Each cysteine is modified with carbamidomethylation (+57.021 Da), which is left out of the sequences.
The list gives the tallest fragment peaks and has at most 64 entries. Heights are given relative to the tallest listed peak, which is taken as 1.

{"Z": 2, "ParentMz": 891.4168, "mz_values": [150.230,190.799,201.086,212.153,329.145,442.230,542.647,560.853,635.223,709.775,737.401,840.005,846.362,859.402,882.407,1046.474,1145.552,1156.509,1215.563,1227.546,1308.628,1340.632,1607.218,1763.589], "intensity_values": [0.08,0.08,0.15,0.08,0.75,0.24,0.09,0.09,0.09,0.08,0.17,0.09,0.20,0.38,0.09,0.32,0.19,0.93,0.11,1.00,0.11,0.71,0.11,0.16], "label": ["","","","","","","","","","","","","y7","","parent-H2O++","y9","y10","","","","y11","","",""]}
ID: VGTSEYVTVYYDSGNK
Confidence: very likely
Calculated monoisotopic mass: 1780.8156 Da; Error: +2.0 ppm; Bonds covered: 4 of 15; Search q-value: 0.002; Protein's organism: Caenorhabditis elegans; Order not shown by the fragments: V1-E5, T8-V9, Y10-K16

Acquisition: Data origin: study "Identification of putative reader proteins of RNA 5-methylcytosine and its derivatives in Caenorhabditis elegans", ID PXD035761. The analysed material came from Caenorhabditis elegans. Conditions of this sample: material: whole worm lysate, RNA bait pulldown; time: gravid adult; medium: NGM plates with E. coli HB101. Peptides were produced with trypsin as the protease. The peptides were measured on Q Exactive. Fragments with a clear isotope pattern were recalculated as singly charged ions.